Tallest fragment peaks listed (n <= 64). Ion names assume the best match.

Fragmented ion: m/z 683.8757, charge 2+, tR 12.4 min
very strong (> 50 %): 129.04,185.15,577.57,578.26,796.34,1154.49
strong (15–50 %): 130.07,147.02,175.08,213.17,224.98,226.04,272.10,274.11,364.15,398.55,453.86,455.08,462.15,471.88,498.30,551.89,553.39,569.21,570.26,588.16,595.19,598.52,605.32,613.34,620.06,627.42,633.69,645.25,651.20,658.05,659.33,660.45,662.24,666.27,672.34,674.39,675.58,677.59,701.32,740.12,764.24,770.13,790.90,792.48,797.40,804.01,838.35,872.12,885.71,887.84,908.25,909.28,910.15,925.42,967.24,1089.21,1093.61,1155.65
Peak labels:
* 175.08 = y1
* 185.15 = a2
* 213.17 = b2
* 272.10 = a3
* 274.11 = y2
* 398.55 = y7(2+)
* 455.08 = y8(2+)
* 570.26 = y5-H2O
* 578.26 = y11(2+)
* 588.16 = y5
* 627.42 = y12(2+)
* 659.33 = y6
* 796.34 = y7
* 797.40 = y7+i
* 1093.61 = b11
* 1154.49 = y11
* 1155.65 = y11+i
Call: IVSGTLHAGQEVR
Assignment confidence: 99%
Elemental formula: C58H99N19O19 | Precursor mass error: +0.3 ppm | Cleavages seen: 8 of 12 | Measured neutral mass: 1365.737 Da | Stretches of unproven order: S3-T5, G9-E11

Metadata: Organisms in this study: Drosophila melanogaster and Homo sapiens. The peptides result from digestion with trypsin. Instrument for these spectra: Orbitrap Fusion. Low-resolution MS/MS; allow 0.5 m/z on fragment masses.